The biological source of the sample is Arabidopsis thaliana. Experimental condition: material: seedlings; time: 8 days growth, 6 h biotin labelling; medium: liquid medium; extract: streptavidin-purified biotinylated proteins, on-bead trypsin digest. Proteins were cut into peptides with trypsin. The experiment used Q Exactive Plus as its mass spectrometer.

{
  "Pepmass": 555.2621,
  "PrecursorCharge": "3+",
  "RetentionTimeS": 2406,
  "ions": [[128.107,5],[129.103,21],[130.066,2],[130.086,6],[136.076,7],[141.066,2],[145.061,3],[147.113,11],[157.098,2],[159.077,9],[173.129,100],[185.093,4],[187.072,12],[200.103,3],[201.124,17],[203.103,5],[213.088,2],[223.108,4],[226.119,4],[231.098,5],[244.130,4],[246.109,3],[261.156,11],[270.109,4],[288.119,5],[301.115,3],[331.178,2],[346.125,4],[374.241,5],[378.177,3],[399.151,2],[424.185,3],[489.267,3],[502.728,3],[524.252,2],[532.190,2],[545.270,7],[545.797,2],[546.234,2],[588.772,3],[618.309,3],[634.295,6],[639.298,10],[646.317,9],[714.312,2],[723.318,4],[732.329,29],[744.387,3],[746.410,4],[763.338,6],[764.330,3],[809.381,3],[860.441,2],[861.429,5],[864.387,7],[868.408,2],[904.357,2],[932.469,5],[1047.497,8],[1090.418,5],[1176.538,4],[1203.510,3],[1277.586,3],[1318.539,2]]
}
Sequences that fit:
1) TVGETEDADKEDINK	0.99
Modifications: none
Precursor mass error: +3.6 ppm
Bonds covered: 12 of 14
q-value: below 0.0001
Precursor neutral mass: 1662.764 Da
Order not fixed by the main ion series: T1-V2, G3-E4
Identified fragments: 173.129 a2, 732.329 y13^2, 129.103 y1-H2O, 201.124 b2, 187.072 int(GE), 261.156 y2, 147.113 y1, 639.298 y11^2, 159.077 int(GE-CO), 1047.497 y9, 130.086 y1-NH3, 374.241 y3, 932.469 y8, 288.119 int(GET), 231.098 int(ET), 203.103 int(ET-CO), 861.429 y7, 723.318 y13-H2O^2, 270.109 int(GET-H2O), 1176.538 y10, 346.125 int(TED), 746.410 y6, 244.130 y2-NH3, 489.267 y4, 1277.586 y11, 588.772 y10^2, 618.309 y5, 213.088 int(ET-H2O), 524.252 y9^2, 157.098 int(VG)